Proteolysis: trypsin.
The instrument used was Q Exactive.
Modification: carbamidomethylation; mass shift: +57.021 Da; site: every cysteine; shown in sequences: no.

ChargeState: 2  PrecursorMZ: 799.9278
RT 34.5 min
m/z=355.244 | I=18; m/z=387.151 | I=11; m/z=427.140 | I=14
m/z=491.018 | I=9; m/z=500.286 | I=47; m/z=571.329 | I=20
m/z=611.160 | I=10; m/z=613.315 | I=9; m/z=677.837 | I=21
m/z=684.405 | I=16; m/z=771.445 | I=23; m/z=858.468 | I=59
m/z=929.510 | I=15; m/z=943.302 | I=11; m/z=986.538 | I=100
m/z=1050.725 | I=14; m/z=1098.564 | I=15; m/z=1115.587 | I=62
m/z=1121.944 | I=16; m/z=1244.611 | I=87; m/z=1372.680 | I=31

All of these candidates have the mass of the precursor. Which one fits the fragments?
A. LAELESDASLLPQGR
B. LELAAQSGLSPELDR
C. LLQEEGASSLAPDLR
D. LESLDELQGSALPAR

Select C (LLQEEGASSLAPDLR). Per candidate, the matched b and y ions number 0 for A, 0 for B, 11 for C and 0 for D.

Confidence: very strong
Identified fragments: {"387.151": "int QEE", "500.286": "y4+", "571.329": "y5+", "613.315": "b5+", "677.837": "y13-H2O++", "684.405": "y6+", "771.445": "y7+", "858.468": "y8+", "929.510": "y9+", "986.538": "y10+", "1098.564": "y11-NH3+", "1115.587": "y11+", "1244.611": "y12+", "1372.680": "y13+"}